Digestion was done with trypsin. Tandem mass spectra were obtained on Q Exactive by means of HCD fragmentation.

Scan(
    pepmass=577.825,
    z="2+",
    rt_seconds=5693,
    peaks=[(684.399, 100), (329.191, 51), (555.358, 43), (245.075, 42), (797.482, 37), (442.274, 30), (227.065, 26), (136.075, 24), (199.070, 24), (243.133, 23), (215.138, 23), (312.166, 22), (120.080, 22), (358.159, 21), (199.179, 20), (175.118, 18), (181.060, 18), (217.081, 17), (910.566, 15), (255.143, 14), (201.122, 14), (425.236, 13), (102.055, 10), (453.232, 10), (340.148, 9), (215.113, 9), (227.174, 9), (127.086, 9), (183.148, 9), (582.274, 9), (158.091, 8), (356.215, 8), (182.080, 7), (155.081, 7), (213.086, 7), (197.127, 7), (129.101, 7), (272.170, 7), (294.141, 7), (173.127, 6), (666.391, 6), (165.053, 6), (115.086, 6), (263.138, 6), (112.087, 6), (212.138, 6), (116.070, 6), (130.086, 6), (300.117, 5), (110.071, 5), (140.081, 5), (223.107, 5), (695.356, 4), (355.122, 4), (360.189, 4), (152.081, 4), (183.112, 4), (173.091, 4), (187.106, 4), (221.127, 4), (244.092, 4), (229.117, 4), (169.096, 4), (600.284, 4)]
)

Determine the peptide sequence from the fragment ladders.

In neutral form, the 2+ precursor at m/z 577.825 has a mass of 1153.635 Da.

y series, read from the C-terminus, beginning at water plus a proton (19.018):
y1 175.118: +156.100 = R
y2 272.170: +97.052 = P
y3 329.191: +57.021 = G
y4 442.274: +113.083 = L/I
y5 555.358: +113.084 = L/I
y6 684.399: +129.041 = E
y7 797.482: +113.083 = L/I
y8 910.566: +113.084 = L/I
From the last y ion up to MH+: 244.08 = perhaps D + E, or M(+15.99) + P (order unknown)

b ladder (N-terminus first), start = proton (1.007):
b2 245.075: +244.068 = perhaps D + E (order unknown)
b3 358.159: +113.084 = L/I
b5 600.284: +242.125 = perhaps E + L/I, or K + N (order unknown)

From these steps alone: <244.068>LLELLGPR. Any L could be I.

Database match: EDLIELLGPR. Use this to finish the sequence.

- ED: calculated 244.070, observed 244.068
The whole peptide comes to 1153.634 Da, against 1153.635 measured.

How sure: almost certain
Interpreted peaks: 175.118 [y1], 272.170 [y2], 329.191 [y3], 442.274 [y4], 555.358 [y5], 684.399 [y6], 797.482 [y7], 910.566 [y8], 245.075 [b2], 358.159 [b3], 600.284 [b5], 158.091 [y1-NH3], 255.143 [y2-NH3], 312.166 [y3-NH3], 666.391 [y6-H2O], 227.065 [b2-H2O], 340.148 [b3-H2O], 453.232 [b4-H2O], 582.274 [b5-H2O], 695.356 [b6-H2O], 102.055 [a1], 217.081 [a2], 127.086 [int(GP-CO)], 155.081 [int(GP)], 199.179 [int(LI-CO)], 201.122 [int(DL-CO)], 215.138 [int(IE-CO)], 227.174 [int(LI)], 229.117 [int(DL)], 243.133 [int(IE)], 356.215 [int(LIE)], 112.087 [R-NH3 immonium]